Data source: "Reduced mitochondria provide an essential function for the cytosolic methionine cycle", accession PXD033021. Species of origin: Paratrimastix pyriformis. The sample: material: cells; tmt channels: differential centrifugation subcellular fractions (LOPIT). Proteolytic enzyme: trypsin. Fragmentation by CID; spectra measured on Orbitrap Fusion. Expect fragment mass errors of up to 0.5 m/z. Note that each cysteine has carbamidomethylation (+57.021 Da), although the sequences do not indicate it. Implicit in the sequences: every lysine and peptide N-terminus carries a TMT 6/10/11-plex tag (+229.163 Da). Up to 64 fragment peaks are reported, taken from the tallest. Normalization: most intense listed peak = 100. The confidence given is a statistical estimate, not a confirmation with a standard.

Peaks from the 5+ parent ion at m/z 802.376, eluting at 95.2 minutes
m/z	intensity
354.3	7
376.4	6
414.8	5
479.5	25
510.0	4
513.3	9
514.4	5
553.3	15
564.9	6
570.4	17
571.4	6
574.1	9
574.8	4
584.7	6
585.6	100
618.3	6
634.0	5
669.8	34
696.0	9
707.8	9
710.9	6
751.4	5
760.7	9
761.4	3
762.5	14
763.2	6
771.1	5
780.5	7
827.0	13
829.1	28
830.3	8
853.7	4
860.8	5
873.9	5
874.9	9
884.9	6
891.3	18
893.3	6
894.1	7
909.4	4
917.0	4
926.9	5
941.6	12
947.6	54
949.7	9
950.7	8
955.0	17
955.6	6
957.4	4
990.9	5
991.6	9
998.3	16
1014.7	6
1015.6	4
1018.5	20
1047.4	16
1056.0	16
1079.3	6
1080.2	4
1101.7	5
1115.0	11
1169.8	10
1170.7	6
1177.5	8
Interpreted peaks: [(376.4, "y1"), (513.3, "y2"), (570.4, "y3"), (574.1, "y7^2"), (696.0, "y9^2"), (760.7, "y10^2"), (1079.3, "y15^2"), (1115.0, "y16^2"), (479.5, "b7^2"), (585.6, "b9^2"), (669.8, "b11^2"), (762.5, "b12^2"), (827.0, "b13^2"), (955.0, "b23^3"), (891.3, "b14^2 or y19^3"), (1169.8, "b9 or y17-H2O^2"), (571.4, "y3 13C")]
Top candidate: RAGEGQEPDPAWEQAEELEHEEDEFYHGHK
Estimated confidence: high, 99%
Chemical formula: C169[13C]8H253N45[15N]2O60
Calculated monoisotopic mass: 4006.8400 Da
Intensity explained: 44%
Cleavages seen: 13 of 29
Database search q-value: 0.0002
Protein match: Hyaluronan/mRNA-binding protein domain-containing protein (PAPYR_10430, A0ABQ8U5Z8)
Taxon: Paratrimastix pyriformis
Order taken from the database: R1-E7, P8-D9, P10-A11, E16-H20, E22-D23, E24-H27